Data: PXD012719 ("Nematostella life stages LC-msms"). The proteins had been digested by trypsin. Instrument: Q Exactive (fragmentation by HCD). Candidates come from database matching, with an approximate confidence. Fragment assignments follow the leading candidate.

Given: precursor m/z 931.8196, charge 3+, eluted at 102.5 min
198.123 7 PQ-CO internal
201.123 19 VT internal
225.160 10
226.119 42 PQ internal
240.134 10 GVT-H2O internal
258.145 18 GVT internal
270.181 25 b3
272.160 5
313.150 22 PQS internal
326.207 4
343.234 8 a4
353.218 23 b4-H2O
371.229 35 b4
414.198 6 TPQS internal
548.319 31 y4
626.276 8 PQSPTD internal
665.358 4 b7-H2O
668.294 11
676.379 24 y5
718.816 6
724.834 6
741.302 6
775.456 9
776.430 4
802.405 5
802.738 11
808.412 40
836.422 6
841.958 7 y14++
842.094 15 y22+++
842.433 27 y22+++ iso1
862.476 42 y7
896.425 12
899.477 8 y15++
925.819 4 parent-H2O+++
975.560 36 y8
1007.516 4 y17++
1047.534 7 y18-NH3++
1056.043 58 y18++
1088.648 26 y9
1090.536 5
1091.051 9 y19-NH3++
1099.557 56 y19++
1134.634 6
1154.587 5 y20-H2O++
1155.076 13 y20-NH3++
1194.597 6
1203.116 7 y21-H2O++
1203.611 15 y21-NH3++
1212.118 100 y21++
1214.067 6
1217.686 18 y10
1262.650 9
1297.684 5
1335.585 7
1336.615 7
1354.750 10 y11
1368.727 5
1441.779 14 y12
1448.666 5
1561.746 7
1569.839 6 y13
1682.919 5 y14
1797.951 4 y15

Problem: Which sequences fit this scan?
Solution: {"LGVTPQSPTDDLQSHEIISVQPYLR": 0.99}